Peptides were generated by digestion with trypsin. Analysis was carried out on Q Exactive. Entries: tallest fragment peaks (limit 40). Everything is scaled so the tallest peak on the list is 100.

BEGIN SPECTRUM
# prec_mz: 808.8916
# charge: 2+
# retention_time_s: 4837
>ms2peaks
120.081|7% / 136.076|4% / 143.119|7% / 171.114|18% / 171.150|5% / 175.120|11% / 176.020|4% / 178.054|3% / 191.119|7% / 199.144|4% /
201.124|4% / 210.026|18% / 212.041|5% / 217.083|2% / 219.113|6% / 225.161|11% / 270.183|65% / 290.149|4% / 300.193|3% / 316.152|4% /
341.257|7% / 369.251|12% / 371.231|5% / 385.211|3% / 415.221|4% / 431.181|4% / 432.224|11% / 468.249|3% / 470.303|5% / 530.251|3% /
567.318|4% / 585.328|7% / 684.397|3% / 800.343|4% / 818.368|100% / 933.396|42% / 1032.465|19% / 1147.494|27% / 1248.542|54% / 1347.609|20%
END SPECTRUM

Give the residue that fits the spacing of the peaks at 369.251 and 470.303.
With a residue mass of 101.048, threonine (T) matches the gap of 101.052.

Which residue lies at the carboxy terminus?
R (arginine).

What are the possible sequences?
GLVVTDVDPSSDAADR
Probability correct: 99%

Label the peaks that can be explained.
143.119 is a2; 171.114 is b2; 171.150 is internal VV-CO; 175.120 is y1; 199.144 is internal VV; 201.124 is internal VT; 217.083 is internal TD; 270.183 is b3; 290.149 is y2; 300.193 is internal VVT; 316.152 is internal VTD; 341.257 is a4; 369.251 is b4; 415.221 is internal VVTD; 431.181 is internal TDVD; 432.224 is y4; 470.303 is b5; 567.318 is b6-H2O; 585.328 is b6; 684.397 is b7; 818.368 is y8; 933.396 is y9; 1032.465 is y10; 1147.494 is y11; 1248.542 is y12; 1347.609 is y13

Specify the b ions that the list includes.
b2, b3, b4, b5, b6 and b7.